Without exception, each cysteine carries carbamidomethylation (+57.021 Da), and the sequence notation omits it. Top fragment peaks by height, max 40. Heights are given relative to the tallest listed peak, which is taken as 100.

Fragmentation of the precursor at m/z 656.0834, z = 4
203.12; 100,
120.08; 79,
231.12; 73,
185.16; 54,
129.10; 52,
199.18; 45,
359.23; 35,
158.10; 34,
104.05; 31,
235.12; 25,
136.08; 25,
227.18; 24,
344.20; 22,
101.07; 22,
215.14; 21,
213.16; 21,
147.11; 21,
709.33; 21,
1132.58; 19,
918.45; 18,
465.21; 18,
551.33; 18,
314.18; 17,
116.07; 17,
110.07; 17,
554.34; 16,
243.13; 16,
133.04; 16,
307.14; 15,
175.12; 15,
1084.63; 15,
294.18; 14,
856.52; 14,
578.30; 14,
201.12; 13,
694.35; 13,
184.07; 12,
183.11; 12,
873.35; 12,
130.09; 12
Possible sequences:
  MVLVGAGGVPHEQLVEM(+15.99)ADKYFSK: 60%
Measured neutral mass: 2620.304 Da
Identified fragments:
203.12; 100 a2,
120.08; 79 imm(F),
231.12; 73 b2,
185.16; 54 none,
129.10; 52 y1-H2O,
199.18; 45 none,
359.23; 35 none,
158.10; 34 none,
104.05; 31 imm(M),
235.12; 25 none,
136.08; 25 imm(Y),
227.18; 24 none,
344.20; 22 b3,
101.07; 22 imm(Q),
215.14; 21 none,
213.16; 21 none,
147.11; 21 y1,
709.33; 21 none,
1132.58; 19 none,
918.45; 18 none,
465.21; 18 none,
551.33; 18 none,
314.18; 17 none,
116.07; 17 none,
110.07; 17 imm(H),
554.34; 16 none,
243.13; 16 none,
133.04; 16 none,
307.14; 15 none,
175.12; 15 none,
1084.63; 15 none,
294.18; 14 none,
856.52; 14 none,
578.30; 14 none,
201.12; 13 none,
694.35; 13 none,
184.07; 12 none,
183.11; 12 none,
873.35; 12 none,
130.09; 12 y1-NH3

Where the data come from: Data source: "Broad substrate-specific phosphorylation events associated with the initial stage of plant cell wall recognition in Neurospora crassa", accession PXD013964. Source species: Neurospora crassa. Experimental condition: strain: FGSC 2489; genotype: wild type; medium: Vogel's salts, pre-grown on 2% sucrose; treatment: glucomannodextrins; dose: 2 mM; time: 2 minute. Protease for the digest: trypsin. The experiment used Q Exactive as its mass spectrometer.